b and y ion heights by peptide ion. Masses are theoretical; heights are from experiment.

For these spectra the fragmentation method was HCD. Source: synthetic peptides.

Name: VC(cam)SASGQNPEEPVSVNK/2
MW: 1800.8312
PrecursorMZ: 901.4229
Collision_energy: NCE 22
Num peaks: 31
147.113 6 y1
260.106 22 b2
261.156 38 y2
347.138 8 b3
360.224 11 y3
418.175 10 b4
447.256 38 y4
505.208 8 b5
546.325 2 y5
562.229 4 b6
643.377 100 y6
690.288 21 b7
692.839 2 y13^2
728.357 4 y14^2
771.873 24 y15^2
772.420 21 y7
804.331 49 b8
851.889 12 y16^2
998.515 83 y9
1030.426 9 b10
1112.558 33 y10
1159.468 42 b11
1240.617 7 y11
1297.638 17 y12
1355.590 14 b13
1384.670 17 y13
1442.622 3 b14
1455.707 5 y14
1541.690 8 b15
1542.740 15 y15
1655.733 3 b16

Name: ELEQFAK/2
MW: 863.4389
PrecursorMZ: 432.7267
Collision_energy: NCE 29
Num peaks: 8
147.113 60 y1
218.150 70 y2
243.134 8 b2
365.218 84 y3
368.205 7 y6^2
493.277 46 y4
622.320 100 y5
735.404 12 y6

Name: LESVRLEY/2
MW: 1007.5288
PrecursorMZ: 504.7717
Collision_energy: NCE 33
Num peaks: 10
182.081 9 y1
243.134 20 b2
330.166 1 b3
580.309 5 y4
585.336 12 b5
679.377 7 y5
698.420 2 b6
766.409 100 y6
827.462 6 b7
895.452 37 y7

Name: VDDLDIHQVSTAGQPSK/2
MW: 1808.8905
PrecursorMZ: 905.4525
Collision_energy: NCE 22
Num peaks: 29
147.113 21 y1
234.145 100 y2
330.130 4 b3
331.198 55 y3
443.214 4 b4
516.278 13 y5
558.241 19 b5
570.294 11 y11^2
587.315 6 y6
626.836 15 y12^2
671.325 17 b6
684.349 9 y13^2
688.362 6 y7
740.357 4 b14^2
740.891 26 y14^2
775.394 30 y8
798.405 64 y15^2
808.384 23 b7
832.400 4 b16^2
874.463 23 y9
936.442 23 b8
1002.521 23 y10
1035.510 19 b9
1122.543 4 b10
1139.580 36 y11
1252.664 11 y12
1294.627 6 b12
1351.649 4 b13
1479.707 30 b14

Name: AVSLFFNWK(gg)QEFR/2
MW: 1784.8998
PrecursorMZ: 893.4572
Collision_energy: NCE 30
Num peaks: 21
171.113 24 b2
175.119 16 y1
258.145 39 b3
322.187 24 y2
371.229 13 b4
451.230 13 y3
518.297 10 b5
561.278 8 y7^2
579.289 38 y4
634.812 9 y8^2
708.346 21 y9^2
764.888 6 y10^2
808.404 14 y11^2
821.426 45 y5
965.488 3 b8
1007.506 51 y6
1121.549 81 y7
1268.617 100 y8
1415.686 55 y9
1528.770 5 y10
1615.802 13 y11

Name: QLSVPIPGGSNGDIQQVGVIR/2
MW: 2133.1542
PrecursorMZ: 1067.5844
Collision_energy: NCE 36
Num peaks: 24
175.119 20 y1
242.150 51 b2
288.203 9 y2
329.182 35 b3
387.271 3 y3
428.250 5 b4
444.293 27 y4
525.303 3 b5
543.361 13 y5
671.420 12 y6
748.894 31 y15^2
799.478 20 y7
912.562 62 y8
1027.589 8 y9
1084.611 15 y10
1198.654 8 y11
1285.686 6 y12
1342.707 9 y13
1399.729 14 y14
1496.782 100 y15
1609.866 6 y16
1690.876 5 b17
1706.918 50 y17
1805.987 1 y18

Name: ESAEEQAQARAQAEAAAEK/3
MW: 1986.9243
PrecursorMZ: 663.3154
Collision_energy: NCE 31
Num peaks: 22
147.113 9 y1
217.082 9 b2
276.155 9 y2
288.119 6 b3
347.193 11 y3
417.162 4 b4
418.230 6 y4
489.267 10 y5
522.775 17 y10^2
546.204 1 b5
558.294 40 y11^2
618.309 5 y6
622.323 48 y12^2
657.842 98 y13^2
689.346 9 y7
721.871 86 y14^2
786.392 100 y15^2
817.405 2 y8
850.914 51 y16^2
886.432 41 y17^2
888.442 5 y9
929.948 10 y18^2

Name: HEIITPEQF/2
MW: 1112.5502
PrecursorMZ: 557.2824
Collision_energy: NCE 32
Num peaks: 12
166.086 48 y1
267.109 56 b2
294.145 21 y2
380.193 51 b3
410.714 2 b7^2
493.277 51 b4
520.240 16 y4
594.325 100 b5
621.288 5 y5
691.377 3 b6
820.420 44 b7
948.479 10 b8